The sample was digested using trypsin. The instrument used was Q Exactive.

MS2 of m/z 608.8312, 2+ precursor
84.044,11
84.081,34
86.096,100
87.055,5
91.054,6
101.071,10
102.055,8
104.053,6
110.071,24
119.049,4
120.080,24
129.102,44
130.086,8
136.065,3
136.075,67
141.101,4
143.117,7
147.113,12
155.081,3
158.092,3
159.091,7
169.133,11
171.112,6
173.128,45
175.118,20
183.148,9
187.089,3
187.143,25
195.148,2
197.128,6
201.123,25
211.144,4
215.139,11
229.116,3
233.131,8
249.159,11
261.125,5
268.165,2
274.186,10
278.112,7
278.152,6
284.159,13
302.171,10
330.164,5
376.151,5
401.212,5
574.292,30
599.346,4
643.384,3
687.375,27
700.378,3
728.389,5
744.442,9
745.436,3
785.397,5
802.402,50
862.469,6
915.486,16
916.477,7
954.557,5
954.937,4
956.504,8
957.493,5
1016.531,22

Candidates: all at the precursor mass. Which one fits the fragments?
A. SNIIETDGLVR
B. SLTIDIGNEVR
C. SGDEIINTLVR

Answer: B
The b and y ion matches total 2 for A, 10 for B and 2 for C.

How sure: 99%
Fragment assignments: y1 175.118, y2 274.186, y5 574.292, y6 687.375, y7 802.402, y8 915.486, y9 1016.531, b2 201.123, b3 302.171, b7 700.378, y1-NH3 158.092, b3-H2O 284.159, a2 173.128, int IG-CO 143.117, int IG 171.112, int LT-CO 187.143, int LT-H2O 197.128, int LT 215.139, int ID 229.116, int TID 330.164, immonium E-H2O 84.044, immonium L/I 86.096, immonium N 87.055, immonium E 102.055